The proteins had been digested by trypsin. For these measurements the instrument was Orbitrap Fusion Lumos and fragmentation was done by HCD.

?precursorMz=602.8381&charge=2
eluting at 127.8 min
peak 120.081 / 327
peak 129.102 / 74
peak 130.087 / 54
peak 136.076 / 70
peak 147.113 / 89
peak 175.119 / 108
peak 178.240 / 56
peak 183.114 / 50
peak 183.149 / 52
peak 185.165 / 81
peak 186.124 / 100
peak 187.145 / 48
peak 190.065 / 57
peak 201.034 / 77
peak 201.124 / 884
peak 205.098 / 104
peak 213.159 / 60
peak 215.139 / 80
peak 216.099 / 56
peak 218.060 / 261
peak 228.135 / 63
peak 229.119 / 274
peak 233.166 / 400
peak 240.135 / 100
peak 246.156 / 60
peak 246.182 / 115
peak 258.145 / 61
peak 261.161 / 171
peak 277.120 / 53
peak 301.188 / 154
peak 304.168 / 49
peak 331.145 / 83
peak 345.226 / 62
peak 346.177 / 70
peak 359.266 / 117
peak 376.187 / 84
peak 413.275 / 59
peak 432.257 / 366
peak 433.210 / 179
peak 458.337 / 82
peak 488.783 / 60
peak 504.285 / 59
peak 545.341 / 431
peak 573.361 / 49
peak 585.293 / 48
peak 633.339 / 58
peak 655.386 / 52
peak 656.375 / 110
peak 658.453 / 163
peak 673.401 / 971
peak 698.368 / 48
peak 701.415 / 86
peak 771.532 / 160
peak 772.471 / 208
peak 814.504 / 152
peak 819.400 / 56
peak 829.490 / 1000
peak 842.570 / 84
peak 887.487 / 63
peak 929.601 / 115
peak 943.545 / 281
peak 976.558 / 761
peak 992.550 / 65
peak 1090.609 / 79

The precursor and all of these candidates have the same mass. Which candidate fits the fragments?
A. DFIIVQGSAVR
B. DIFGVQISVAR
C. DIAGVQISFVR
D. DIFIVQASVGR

DIFGVQISVAR, listed as B. Totals of matched b and y ions: 5 for A, 13 for B, 4 for C and 6 for D.

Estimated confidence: firm, 99%
Assigned peaks: F immonium at 120.08, y1+ at 175.12, a2+ at 201.12, internal FG at 205.10, internal VQ at 228.14, b2+ at 229.12, internal SVA-H2O at 240.14, y2+ at 246.16, internal SVA at 258.15, internal FGV at 304.17, y3+ at 345.23, b3+ at 376.19, y4+ at 432.26, b4+ at 433.21, y9++ at 488.78, y5+ at 545.34, y6-H2O+ at 655.39, y6-NH3+ at 656.38, y6+ at 673.40, y7+ at 772.47, y8+ at 829.49, y9+ at 976.56
Apparently also in the isolation window: LFELQDVIVK (2+), giving y1+ at 147.11, y2+ at 246.18, b2+ at 261.16, y3+ at 359.27, y4+ at 458.34, y5+ at 573.36, y6+ at 701.42, y7+ at 814.50, y8+ at 943.55, y9+ at 1090.61